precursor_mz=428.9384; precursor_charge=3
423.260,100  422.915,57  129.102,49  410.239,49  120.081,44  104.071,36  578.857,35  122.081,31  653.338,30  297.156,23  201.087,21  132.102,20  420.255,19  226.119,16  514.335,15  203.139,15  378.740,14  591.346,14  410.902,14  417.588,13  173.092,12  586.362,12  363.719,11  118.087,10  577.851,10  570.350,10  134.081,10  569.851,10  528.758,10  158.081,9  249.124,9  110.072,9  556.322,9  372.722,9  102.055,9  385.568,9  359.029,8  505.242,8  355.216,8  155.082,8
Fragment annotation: 423.260 = prec-NH3^3, 578.857 = y_9^2, 132.102 = y_1, 514.335 = y_8^2, 570.350 = y_9-NH3^2, 569.851 = y_9-H2O^2, 102.055 = imm E
Assignment: KEIEKLRKQL, tentative, 50% or KEIEKKRVAAL, tentative, 40%
Different peptides fit this precursor.

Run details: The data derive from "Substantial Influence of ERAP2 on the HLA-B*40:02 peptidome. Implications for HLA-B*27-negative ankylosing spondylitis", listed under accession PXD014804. Source organism: Homo sapiens. Sample details: strain: HMy2.C1R transfected with HLA-B*40:02; material: B lymphoblastoid cells; extract: HLA class I-bound peptides (W6/32 immunoaffinity, acid elution). The samples were not digested with a protease. How were the spectra acquired? On Q Exactive, using HCD.